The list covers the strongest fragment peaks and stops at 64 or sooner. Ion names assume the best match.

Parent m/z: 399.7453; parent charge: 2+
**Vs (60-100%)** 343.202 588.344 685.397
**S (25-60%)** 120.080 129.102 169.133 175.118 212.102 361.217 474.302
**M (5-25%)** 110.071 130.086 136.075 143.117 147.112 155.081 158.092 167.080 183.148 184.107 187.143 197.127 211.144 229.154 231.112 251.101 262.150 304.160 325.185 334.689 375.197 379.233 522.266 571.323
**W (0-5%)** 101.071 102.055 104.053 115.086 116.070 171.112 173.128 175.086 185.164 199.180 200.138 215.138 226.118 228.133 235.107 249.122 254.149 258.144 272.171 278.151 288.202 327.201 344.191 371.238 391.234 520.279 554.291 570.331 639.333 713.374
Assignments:
  175.12 y1 +R
  262.15 y2 +S
  361.22 y3 +V
  474.30 y4 +L
  588.34 y5 +N
  685.40 y6 +P
  343.20 y6²⁺
  211.14 b2 +IP
  325.19 b3 +N
  158.09 y1-NH3
  344.19 y3-NH3
  570.33 y5-H2O
  334.69 y6-NH3²⁺
  183.15 a2
  391.23 prec-NH3²⁺
  184.11 int(PN-CO)
  200.14 int(NL-CO)
  212.10 int(PN)
  228.13 int(NL)
  327.20 int(NLV)
Possible identities:
1. IPNLVSR, almost certain
Calculated mass: 797.4759 Da; Precursor error: +0.1 ppm; Share of listed intensity explained: 58%; Bonds covered: 6 of 6; Organism: Vibrio cholerae

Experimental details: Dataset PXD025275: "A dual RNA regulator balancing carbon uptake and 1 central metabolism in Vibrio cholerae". The sample originates from Vibrio cholerae O1 biovar El Tor str. N16961. Conditions of this sample: material: cell lysate immunoprecipitate; genotype: wild type with SPA-tagged vcdP over-expression plasmid; treatment: anti-FLAG pull-down; medium: LB; time: mid-log phase. enzyme=trypsin. Fragmentation: HCD; instrument: Q Exactive Plus.